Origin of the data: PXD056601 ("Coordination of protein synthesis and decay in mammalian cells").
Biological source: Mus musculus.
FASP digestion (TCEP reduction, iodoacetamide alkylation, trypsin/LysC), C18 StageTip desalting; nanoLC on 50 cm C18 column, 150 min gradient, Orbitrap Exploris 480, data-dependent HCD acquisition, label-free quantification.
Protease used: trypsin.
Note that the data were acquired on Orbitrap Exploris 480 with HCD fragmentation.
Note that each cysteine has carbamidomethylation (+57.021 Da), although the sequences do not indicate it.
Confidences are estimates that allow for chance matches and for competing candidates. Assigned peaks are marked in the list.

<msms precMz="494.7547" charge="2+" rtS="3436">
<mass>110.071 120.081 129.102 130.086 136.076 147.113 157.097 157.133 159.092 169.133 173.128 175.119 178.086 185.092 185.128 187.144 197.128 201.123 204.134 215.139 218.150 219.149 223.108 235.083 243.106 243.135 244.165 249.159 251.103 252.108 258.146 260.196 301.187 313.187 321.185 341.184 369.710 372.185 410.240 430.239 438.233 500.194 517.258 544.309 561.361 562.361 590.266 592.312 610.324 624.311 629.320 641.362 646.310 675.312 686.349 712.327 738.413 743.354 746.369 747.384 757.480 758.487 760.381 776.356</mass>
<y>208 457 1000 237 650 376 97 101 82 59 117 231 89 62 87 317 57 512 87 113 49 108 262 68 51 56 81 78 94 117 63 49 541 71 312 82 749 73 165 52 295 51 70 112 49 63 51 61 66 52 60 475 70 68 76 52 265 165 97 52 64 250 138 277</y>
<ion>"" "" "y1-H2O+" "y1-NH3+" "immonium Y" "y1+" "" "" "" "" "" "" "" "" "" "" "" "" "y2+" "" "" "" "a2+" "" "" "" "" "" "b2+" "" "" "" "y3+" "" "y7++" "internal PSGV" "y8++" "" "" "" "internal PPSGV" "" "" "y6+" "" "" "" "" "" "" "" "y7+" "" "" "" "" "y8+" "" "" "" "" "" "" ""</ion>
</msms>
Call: YSPPSGVPGK - 0.90
Mods: none; Formula: C45H69N11O14; Monoisotopic mass: 987.5025 Da; Precursor mass error: -7.8 ppm; Explained intensity: 50%; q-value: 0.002; Measured neutral mass: 987.495 Da; Residues whose order the peaks leave open: Y1-S2, S5-V7